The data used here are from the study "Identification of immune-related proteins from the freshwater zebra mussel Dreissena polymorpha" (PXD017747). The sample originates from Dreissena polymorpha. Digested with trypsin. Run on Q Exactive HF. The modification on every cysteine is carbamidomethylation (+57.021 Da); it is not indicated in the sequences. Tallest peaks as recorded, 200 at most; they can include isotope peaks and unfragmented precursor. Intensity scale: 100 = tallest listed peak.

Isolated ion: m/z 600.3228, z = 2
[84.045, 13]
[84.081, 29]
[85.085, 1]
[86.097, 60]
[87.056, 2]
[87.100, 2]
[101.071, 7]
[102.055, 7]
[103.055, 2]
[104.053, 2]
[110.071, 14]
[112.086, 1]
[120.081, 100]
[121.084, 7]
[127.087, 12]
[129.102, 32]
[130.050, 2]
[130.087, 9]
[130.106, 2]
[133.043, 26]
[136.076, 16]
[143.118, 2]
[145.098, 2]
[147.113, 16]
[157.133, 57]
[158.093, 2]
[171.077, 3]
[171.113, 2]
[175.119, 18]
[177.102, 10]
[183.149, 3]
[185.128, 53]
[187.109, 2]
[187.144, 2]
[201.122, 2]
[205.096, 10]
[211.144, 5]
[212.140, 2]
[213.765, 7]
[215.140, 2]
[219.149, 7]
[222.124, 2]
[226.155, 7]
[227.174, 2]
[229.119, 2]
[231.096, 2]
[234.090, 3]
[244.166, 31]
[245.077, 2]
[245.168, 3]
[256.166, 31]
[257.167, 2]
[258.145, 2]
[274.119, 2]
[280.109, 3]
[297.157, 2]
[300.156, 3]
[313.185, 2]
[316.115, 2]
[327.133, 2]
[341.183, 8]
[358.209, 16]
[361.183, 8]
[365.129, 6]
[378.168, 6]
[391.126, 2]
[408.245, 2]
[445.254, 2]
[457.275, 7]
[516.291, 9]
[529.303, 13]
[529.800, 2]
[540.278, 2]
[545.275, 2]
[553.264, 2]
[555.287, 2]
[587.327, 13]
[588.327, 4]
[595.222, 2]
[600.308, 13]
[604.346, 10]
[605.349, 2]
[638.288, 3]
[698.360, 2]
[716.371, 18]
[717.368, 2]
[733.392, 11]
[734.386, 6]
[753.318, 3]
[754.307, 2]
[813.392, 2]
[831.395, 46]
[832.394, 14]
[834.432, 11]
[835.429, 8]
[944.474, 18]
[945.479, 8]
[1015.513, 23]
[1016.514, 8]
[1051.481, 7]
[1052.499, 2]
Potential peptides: {"ALAIDEAANGVR": "99%"}
Mods: none
Chemical formula: C50H86N16O18
Calculated mass: 1198.6306 Da
Intensity explained: 43%
Precursor neutral mass: 1198.631 Da
Fragment matches: 86.10 Imm-L/I | 157.13 a2 | 185.13 b2 | 831.40 y8 | 256.17 b3 | 1015.51 y10 | 175.12 y1 | 716.37 y7 | 944.47 y9 | 832.39 y8 iso1 | 587.33 y6 | 84.05 Imm-E-H2O | 516.29 y5 | 945.48 y9 iso1 | 1016.51 y10 iso1 | 102.06 Imm-E | 588.33 y6 iso1 | 300.16 AID internal | 445.25 y4 | 717.37 y7 iso1 | 87.10 Imm-L/I iso1 | 87.06 Imm-N | 813.39 y8-H2O | 257.17 b3 iso1 | 698.36 y7-H2O | 316.12 DEA internal | 158.09 y1-NH3 | 112.09 Imm-R-NH3
Apparently also in the isolation window: FGCTEFVNPK, 2+, precursor 599.78. Ions: 147.11 y1 | 205.10 b2 | 244.17 y2 | 358.21 y3 | 365.13 b3 | 457.28 y4 | 595.22 b5 | 604.35 y5 | 733.39 y6 | 834.43 y7 | 1051.48 y9